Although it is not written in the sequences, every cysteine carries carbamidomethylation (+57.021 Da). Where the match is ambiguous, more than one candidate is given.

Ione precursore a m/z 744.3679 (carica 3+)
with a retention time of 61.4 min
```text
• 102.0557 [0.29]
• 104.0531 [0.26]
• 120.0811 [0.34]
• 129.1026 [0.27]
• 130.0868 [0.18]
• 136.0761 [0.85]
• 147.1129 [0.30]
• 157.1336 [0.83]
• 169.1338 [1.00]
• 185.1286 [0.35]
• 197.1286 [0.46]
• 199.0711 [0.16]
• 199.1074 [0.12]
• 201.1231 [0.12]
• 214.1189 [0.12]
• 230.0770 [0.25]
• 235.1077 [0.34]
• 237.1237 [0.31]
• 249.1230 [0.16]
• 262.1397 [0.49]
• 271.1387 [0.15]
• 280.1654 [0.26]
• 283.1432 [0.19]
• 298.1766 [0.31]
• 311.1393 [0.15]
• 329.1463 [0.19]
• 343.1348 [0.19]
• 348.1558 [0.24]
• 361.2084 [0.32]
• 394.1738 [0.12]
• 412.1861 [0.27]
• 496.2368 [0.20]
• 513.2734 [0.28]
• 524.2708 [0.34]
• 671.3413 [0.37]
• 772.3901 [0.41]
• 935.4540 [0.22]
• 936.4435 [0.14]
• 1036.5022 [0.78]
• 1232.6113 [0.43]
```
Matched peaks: {"147.1129": "y1 +K", "262.1397": "y2 +D", "361.2084": "y3 +V", "524.2708": "y4 +Y", "671.3413": "y5 +F", "772.3901": "y6 +T", "935.4540": "y7 +Y", "1036.5022": "y8 +T", "1232.6113": "y10 +PV", "185.1286": "b2 +AI", "513.2734": "b5 +DNV", "129.1026": "y1-H2O", "130.0868": "y1-NH3", "496.2368": "b5-NH3", "157.1336": "a2", "169.1338": "int PV-CO", "197.1286": "int PV", "201.1231": "int VT", "214.1189": "int NV", "230.0770": "int DN", "249.1230": "int TF", "271.1387": "int NVG", "280.1654": "int PVT-H2O", "283.1432": "int FY-CO", "298.1766": "int PVT", "311.1393": "int FY", "329.1463": "int DNV", "394.1738": "int YTF-H2O", "412.1861": "int YTF", "102.0557": "Imm-E", "120.0811": "Imm-F", "136.0761": "Imm-Y"}
Proposed peptide: AIDNVGNVSEPVTYTFYVDK
Reliability: high, 99%
Mods: none
Formula: C101H151N23O34
Intensity explained: 86%
Order taken from the database: A1-I2, D3-V5, G6-E10, P11-V12

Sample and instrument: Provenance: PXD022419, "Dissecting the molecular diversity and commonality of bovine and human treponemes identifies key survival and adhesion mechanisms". Sample details: material: cell pellet. The sample was digested using trypsin. The data come from Q Exactive.